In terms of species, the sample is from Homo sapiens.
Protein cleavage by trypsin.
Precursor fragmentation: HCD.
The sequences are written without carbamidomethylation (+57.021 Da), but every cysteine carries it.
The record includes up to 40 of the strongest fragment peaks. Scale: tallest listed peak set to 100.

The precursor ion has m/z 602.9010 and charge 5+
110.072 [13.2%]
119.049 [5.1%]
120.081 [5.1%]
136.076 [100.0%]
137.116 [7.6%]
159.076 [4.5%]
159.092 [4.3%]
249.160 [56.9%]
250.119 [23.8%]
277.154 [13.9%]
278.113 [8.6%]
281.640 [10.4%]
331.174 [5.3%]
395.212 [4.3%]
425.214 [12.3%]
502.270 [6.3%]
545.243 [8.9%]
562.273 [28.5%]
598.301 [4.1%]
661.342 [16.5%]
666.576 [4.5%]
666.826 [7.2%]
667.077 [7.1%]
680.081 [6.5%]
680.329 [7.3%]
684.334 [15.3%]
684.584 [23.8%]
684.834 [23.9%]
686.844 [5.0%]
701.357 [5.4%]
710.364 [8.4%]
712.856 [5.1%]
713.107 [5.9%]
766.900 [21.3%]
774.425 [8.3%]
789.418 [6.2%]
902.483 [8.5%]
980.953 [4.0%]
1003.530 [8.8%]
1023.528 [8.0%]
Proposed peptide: YLASGSFDKCVHIWNTQTGALVHSYR (high)
Modified residues: only the fixed ones | Formula: C135H200N38O39S | Precursor mass error: +4.3 ppm | Intensity explained: 59% | Protein's organism: Homo sapiens | Measured neutral mass: 3009.469 Da | Residues the ladder does not order: Y1-L2, A3-Q17, G19-A20, S24-R26
Fragment matches: {"y3": 425.214, "y4": 562.273, "y4++": 281.640, "y5": 661.342, "y5++": 331.174, "y6": 774.425, "y8": 902.483, "y9": 1003.530, "y9++": 502.270, "b2": 277.154, "y4-NH3": 545.243, "a2": 249.160, "int AS": 159.076, "H immonium": 110.072, "F immonium": 120.081, "Y immonium": 136.076, "W immonium": 159.092}